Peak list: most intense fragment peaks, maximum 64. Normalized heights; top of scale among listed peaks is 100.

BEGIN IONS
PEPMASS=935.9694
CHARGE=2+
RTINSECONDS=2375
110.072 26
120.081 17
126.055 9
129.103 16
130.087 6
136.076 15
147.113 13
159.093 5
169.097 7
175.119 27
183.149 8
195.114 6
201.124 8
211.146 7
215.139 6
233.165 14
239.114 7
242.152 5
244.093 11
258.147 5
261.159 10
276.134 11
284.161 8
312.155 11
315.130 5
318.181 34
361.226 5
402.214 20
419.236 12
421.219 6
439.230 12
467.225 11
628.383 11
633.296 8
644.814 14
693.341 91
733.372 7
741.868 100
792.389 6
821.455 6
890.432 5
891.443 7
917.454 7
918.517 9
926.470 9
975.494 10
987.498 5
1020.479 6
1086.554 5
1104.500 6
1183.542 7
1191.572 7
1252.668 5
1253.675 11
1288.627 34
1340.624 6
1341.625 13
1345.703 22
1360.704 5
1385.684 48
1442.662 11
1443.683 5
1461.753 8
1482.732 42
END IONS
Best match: IFGAPPPSESMEGPSLVR
Probability correct: 0.99
Calculated mass: 1869.9295 Da; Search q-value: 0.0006; Precursor neutral mass: 1869.924 Da; Residues the ladder does not order: I1-F2, S8-E9, S10-E12, G13-V17
Matched peaks: {"741.868": "y14++", "693.341": "y13++", "1385.684": "y13", "1482.732": "y14", "318.181": "b3", "1288.627": "y12", "175.119": "y1", "120.081": "Imm-F", "644.814": "y12++", "233.165": "a2", "276.134": "int(FGA)", "628.383": "y6", "261.159": "b2", "975.494": "y9", "201.124": "int(SL)", "169.097": "int(AP)", "1191.572": "y11", "195.114": "int(PP)"}

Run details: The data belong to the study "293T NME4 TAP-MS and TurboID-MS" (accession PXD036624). Taxon: Homo sapiens. Sample conditions: strain: HEK293T; material: cells; treatment: bait: NME4. The protease here was trypsin. MS/MS on Q Exactive HF, fragmentation by HCD.